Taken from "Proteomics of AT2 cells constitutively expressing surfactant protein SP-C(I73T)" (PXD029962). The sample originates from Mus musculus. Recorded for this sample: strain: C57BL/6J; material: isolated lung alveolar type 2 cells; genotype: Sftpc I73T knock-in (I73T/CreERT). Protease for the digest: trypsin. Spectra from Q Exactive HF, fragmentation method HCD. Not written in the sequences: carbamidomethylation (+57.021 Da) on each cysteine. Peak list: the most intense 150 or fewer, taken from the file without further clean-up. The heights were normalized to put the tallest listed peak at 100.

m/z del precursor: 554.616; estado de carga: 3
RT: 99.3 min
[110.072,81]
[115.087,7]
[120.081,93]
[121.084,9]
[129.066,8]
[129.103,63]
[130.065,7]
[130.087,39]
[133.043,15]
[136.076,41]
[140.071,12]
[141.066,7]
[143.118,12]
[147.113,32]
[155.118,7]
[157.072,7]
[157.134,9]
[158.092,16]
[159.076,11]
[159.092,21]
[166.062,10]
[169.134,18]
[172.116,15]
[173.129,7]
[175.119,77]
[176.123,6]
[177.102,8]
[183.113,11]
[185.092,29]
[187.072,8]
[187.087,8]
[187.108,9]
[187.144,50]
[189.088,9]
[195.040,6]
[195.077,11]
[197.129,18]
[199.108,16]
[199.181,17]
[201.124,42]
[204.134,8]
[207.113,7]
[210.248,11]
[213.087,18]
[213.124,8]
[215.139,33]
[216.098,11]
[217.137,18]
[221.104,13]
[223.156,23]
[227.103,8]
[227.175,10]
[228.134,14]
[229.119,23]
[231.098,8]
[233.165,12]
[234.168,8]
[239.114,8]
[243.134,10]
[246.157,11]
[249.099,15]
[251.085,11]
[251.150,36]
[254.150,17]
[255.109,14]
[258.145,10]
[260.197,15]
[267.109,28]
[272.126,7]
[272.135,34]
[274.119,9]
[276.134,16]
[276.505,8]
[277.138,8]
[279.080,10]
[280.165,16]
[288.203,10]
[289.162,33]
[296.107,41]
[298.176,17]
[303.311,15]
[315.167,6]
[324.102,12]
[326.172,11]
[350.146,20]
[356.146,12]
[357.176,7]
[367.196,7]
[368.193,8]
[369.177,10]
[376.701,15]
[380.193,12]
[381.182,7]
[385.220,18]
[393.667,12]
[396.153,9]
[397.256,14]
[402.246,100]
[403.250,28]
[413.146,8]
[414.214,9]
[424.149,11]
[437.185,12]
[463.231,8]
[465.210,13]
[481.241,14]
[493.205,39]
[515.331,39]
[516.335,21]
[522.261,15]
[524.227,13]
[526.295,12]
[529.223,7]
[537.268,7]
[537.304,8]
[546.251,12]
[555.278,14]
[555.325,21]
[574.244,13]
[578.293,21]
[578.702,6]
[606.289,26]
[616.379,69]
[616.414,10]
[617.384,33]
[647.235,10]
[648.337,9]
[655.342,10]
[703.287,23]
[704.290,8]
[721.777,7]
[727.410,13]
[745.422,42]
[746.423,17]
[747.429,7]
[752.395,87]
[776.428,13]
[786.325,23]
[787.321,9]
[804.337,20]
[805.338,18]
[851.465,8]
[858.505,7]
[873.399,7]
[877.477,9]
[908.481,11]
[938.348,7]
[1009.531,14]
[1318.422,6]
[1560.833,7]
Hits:
- CYLHETLETIINR 99%
PTMs: only the fixed ones
Theoretical neutral mass: 1660.8243 Da
Bond coverage: 11 of 12
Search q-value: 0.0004
Ions assigned: 175.119: y1 | 289.162: y2 | 402.246: y3 | 515.331: y4 | 616.379: y5 | 745.422: y6 | 858.505: y7 | 324.102: b2 | 437.185: b3 | 574.244: b4 | 703.287: b5 | 804.337: b6 | 158.092: y1-NH3 | 272.135: y2-NH3 | 385.220: y3-NH3 | 727.410: y6-H2O | 786.325: b6-H2O | 393.667: b6-H2O++ | 133.043: a1 | 296.107: a2 | 546.251: a4 | 380.193: internal LHE | 414.214: internal YLH | 481.241: internal LHET | 110.072: Imm-H | 136.076: Imm-Y | 176.123: y1 13C | 403.250: y3 13C | 516.335: y4 13C | 617.384: y5 13C | 704.290: b5 13C | 746.423: y6 13C | 747.429: y6 13C2 | 805.338: b6 13C